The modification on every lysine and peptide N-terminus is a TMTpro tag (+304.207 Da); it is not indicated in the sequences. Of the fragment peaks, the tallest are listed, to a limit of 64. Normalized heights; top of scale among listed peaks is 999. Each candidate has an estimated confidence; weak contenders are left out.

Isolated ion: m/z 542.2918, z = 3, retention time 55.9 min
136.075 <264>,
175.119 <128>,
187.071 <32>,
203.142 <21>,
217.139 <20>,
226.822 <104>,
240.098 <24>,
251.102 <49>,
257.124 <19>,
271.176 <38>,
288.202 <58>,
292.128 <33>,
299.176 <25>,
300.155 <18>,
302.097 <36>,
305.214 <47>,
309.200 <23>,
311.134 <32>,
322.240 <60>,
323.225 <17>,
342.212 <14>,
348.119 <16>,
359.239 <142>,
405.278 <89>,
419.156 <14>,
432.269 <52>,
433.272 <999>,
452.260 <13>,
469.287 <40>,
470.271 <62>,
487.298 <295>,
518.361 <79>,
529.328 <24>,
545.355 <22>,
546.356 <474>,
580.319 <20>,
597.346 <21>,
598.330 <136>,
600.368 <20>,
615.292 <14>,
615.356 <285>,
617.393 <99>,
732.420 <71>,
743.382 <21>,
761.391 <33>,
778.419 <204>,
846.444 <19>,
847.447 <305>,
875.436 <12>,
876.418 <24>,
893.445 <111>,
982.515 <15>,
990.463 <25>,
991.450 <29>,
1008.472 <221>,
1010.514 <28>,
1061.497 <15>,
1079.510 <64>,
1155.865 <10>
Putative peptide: QIADDYQQALR
Confidence: firm
Modified residues: only the fixed ones
Calculated monoisotopic mass: 1623.8541 Da
Precursor mass error: -0.3 ppm
Matched intensity: 88%
Bond coverage: 10 of 10
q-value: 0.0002
Observed mass: 1623.854 Da
Order not fixed by the main ion series: none
Annotation:
immonium Y 136.075
y1 175.119
int. AD 187.071
int. QQ 257.124
y2-17 271.176
y2 288.202
int. YQ 292.128
int. IAD 300.155
int. ADD 302.097
tag ion 305.214
y3-17 342.212
y3 359.239
a1 405.278
b1 433.272
y4-18 469.287
y4-17 470.271
y4 487.298
a2 518.361
b2-17 529.328
b2 546.356
y5-17 598.330
b3-17 600.368
y5 615.356
b3 617.393
b4 732.420
y6-17 761.391
y6 778.419
b5 847.447
y7-18 875.436
y7-17 876.418
y7 893.445
a6 982.515
y8-18 990.463
y8-17 991.450
y8 1008.472
b6 1010.514
y9-18 1061.497
y9 1079.510

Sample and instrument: Peptides were generated by digestion with trypsin. Source instrument: Orbitrap Fusion Lumos.